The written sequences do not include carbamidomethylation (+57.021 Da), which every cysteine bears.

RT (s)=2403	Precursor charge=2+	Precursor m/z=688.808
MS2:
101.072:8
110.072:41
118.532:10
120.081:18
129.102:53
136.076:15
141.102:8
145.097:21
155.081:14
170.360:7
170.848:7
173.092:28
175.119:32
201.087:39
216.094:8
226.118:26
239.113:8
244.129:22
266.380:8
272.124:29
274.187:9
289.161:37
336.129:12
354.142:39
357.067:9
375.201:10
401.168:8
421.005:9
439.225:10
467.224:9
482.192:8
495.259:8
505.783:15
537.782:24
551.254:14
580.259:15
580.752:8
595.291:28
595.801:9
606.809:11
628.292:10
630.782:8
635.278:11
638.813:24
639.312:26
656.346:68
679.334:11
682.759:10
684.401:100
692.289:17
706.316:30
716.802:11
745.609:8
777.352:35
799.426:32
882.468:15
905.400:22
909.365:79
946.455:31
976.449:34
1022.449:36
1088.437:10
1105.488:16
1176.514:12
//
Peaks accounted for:
175.12	y1 +R
375.20	y3 +EA
635.28	y5 +ME
706.32	y6 +A
777.35	y7 +A
905.40	y8 +Q
976.45	y9 +A
1105.49	y10 +E
1176.51	y11 +A
201.09	b2 +AE
272.12	b3 +A
401.17	b4 +E
580.26	y11-NH3++
173.09	a2
244.13	a3
101.07	imm(Q)
Suggested sequence: AEAEAQAAMEEAR
How sure: very strong, 99%
PTMs: none
Chemical formula: C54H89N17O23S
Matched intensity: 26%
Cleavages seen: 9 of 12
Protein match: NAD(P)-binding domain-containing protein (AXG93_960s1210, A0A176VIE5)
Protein positions: 463-475
Measured neutral mass: 1375.601 Da
Residues the ladder does not order: A1-E2, M9-E10, E11-A12

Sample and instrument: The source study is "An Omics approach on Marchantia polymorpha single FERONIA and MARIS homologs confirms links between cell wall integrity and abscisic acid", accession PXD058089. Species of origin: Marchantia polymorpha. Sample details: run type: fraction series; material: thallus with rhizoids; pooled conditions: Tak-1, Tak-2, Mpfer-1, Mpmri-1; extract: strong cation exchange fractionation; fraction: SCX fraction 5. enzyme=trypsin. Instrument: Q Exactive Plus (fragmentation by HCD).